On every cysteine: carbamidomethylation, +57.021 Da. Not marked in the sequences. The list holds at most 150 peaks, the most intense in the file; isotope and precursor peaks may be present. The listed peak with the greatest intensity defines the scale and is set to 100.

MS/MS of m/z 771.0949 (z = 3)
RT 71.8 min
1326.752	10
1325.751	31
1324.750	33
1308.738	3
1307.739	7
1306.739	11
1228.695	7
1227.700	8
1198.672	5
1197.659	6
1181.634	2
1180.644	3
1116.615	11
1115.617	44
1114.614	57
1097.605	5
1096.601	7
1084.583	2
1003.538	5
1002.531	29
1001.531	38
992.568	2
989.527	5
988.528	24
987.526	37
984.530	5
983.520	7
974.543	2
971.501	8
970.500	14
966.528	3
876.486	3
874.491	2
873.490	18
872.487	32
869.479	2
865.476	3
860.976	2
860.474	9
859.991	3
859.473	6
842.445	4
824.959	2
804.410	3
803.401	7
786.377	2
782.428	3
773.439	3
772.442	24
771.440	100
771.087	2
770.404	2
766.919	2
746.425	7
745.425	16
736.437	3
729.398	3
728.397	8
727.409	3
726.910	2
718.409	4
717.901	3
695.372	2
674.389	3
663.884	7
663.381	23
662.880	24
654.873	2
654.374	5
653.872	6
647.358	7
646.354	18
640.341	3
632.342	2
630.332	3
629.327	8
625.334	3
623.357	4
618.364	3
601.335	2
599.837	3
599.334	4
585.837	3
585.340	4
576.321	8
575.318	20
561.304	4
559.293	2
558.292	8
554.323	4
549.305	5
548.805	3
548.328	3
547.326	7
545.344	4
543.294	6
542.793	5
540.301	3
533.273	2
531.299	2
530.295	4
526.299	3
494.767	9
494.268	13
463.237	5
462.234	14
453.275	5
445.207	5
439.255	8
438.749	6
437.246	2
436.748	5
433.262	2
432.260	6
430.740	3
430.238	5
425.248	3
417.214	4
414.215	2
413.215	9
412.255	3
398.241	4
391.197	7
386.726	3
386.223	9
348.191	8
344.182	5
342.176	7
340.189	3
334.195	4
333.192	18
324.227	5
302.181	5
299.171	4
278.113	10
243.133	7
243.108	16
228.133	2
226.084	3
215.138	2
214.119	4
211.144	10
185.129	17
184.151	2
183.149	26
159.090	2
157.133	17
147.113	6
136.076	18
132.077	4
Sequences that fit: {"ALYNLAVNQPILETPELVWK": 0.99}
Precursor error: +0.2 ppm; Backbone bonds with an ion: 18 of 19; Protein: Pre-mRNA-splicing factor cwf4 (cwf4, P87312); Organism: Schizosaccharomyces pombe; Observed mass: 2310.263 Da; Order taken from the database: A1-L2
Assignments: 136.076 imm(Y), 147.113 y(1), 157.133 a(2), 159.090 imm(W), 183.149 int(PI-CO), 184.151 int(PI-CO) isotope, 185.129 b(2), 211.144 int(PI), 214.119 int(VN), 215.138 int(LE-CO), 228.133 int(NL), 243.108 int(NQ), 243.133 int(LE), 278.113 int(YN), 299.171 int(NLA), 324.227 int(PIL), 333.192 y(2), 334.195 y(2) isotope, 340.189 int(PEL), 342.176 int(VNQ), 344.182 int(LET), 348.191 b(3), 386.223 y(6)++, 386.726 y(6)++ isotope, 391.197 int(LYN), 398.241 int(NLAV), 413.215 int(AVNQ), 414.215 int(AVNQ) isotope, 432.260 y(3), 433.262 y(3) isotope, 436.748 y(7)++, 437.246 y(7)++ isotope, 439.255 int(PELV), 445.207 b(4)-NH3, 462.234 b(4), 463.237 b(4) isotope, 545.344 y(4), 547.326 a(5), 548.328 a(5) isotope, 548.805 y(9)-H2O++, 558.292 b(5)-NH3, 559.293 b(5)-NH3 isotope, 575.318 b(5), 576.321 b(5) isotope, 618.364 a(6), 625.334 int(PELVW), 629.327 b(6)-NH3, 630.332 b(6)-NH3 isotope, 646.354 b(6), 647.358 b(6) isotope, 653.872 y(11)-H2O++, 654.374 y(11)-H2O++ isotope, 654.873 y(11)-H2O++ 2nd isotope, 662.880 y(11)++, 663.381 y(11)++ isotope, 663.884 y(11)++ 2nd isotope, 674.389 y(5), 717.901 y(12)-H2O++, 718.409 y(12)-H2O++ isotope, 726.910 y(12)++, 727.409 b(7)-H2O, 728.397 b(7)-NH3, 729.398 b(7)-NH3 isotope, 745.425 b(7), 746.425 b(7) isotope, 842.445 b(8)-NH3, 859.473 b(8), 860.474 y(15)-NH3++, 860.976 y(15)-NH3++ isotope, 872.487 y(7), 873.490 y(7) isotope, 874.491 y(7) 2nd isotope, 970.500 b(9)-NH3, 971.501 b(9)-NH3 isotope, 983.520 y(8)-H2O, 984.530 y(8)-H2O isotope, 987.526 b(9), 988.528 b(9) isotope, 989.527 b(9) 2nd isotope, 1001.531 y(8), 1002.531 y(8) isotope, 1003.538 y(8) 2nd isotope, 1084.583 b(10), 1096.601 y(9)-H2O, 1097.605 y(9)-H2O isotope, 1114.614 y(9), 1115.617 y(9) isotope, 1116.615 y(9) 2nd isotope, 1180.644 b(11)-NH3, 1197.659 b(11), 1198.672 b(11) isotope, 1227.700 y(10), 1228.695 y(10) isotope, 1306.739 y(11)-H2O, 1307.739 y(11)-H2O isotope, 1308.738 y(11)-H2O 2nd isotope, 1324.750 y(11), 1325.751 y(11) isotope, 1326.752 y(11) 2nd isotope

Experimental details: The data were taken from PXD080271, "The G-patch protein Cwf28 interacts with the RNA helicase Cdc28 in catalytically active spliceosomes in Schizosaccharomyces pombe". The sample under study is from Schizosaccharomyces pombe. The study asks which proteins associate with the essential fission yeast G-patch protein Cwf28, to place it within the spliceosome. Native Cwf28-containing complexes were isolated by tandem affinity purification from a TAP-tagged strain and identified by LC-MS/MS. Two biological replicates were each measured in technical duplicate, with no control pulldown. Cleaved with trypsin. The peptide ions were fragmented by HCD; the mass spectrometer was LTQ Orbitrap Elite.